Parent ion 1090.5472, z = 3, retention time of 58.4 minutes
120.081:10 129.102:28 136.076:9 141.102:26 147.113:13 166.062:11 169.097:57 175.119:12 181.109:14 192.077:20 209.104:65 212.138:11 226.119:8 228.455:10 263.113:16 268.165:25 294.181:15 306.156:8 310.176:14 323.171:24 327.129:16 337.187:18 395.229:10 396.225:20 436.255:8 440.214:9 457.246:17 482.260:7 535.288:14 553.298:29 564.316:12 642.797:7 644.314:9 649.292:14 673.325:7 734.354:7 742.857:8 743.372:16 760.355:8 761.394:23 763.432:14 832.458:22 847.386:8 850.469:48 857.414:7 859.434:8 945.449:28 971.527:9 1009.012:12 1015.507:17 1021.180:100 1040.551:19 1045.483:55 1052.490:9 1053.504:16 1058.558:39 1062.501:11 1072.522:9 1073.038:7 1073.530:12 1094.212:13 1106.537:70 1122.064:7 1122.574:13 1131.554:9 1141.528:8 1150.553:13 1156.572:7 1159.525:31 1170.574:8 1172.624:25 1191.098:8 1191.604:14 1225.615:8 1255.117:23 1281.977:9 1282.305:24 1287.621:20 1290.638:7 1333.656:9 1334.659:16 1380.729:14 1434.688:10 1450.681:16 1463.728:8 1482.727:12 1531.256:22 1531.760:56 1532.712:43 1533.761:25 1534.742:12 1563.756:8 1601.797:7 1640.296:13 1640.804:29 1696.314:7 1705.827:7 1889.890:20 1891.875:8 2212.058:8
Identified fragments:
ion	m/z
y1 +K	147.113
y2 +Y	310.176
y3 +F	457.246
y5 +SE	673.325
y6 +S	760.355
y7 +S	847.386
y9 +PT	1045.483
y10 +N	1159.525
y11 +K	1287.621
y11^2	644.314
y12 +Y	1450.681
y13 +L	1563.756
y16 +PND	1889.890
y16^2	945.449
y19 +PPQ	2212.058
y19^2	1106.537
y22^2 +PLS	1255.117
y23^2 +A	1290.638
y27^2	1482.727
y28^2 +P	1531.256
y28^3	1021.180
b2 +AH	209.104
b3 +P	306.156
b8	761.394
b10 +PL	971.527
b11 +S	1058.558
b14 +PPQ	1380.729
y1-18	129.102
y3-17	440.214
y10-18	1141.528
b11-18	1040.551
b26-18^2	1333.656
a2	181.109
PPV internal	294.181
PPQ internal	323.171
PND internal	327.129
PPVT internal	395.229
PPVTS internal	482.260
PPVTSA internal	553.298
PPQPND internal	649.292
immonium F	120.081
immonium Y	136.076
y28^2+i	1531.760
ID: AHPPVTSAPLSPPQPNDLYKNPTSSSEFYK
Certainty: almost certain
Chemical formula: C148H221N37O47; Matched intensity: 53%; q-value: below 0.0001; Source protein: Angiomotin (AMOT, Q4VCS5); Observed mass: 3268.620 Da; Order taken from the database: A1-H2, P4-S7, P9-L10, P12-Q14, P15-D17, P22-T23, S26-E27

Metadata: The sample derives from Homo sapiens. Sample conditions: strain: HEK-293T; material: nuclear extract; extract: mNeonGreen-Trap immunoprecipitation. The digesting enzyme was trypsin. The instrument in this experiment was Orbitrap Exploris 480; ions were fragmented by HCD.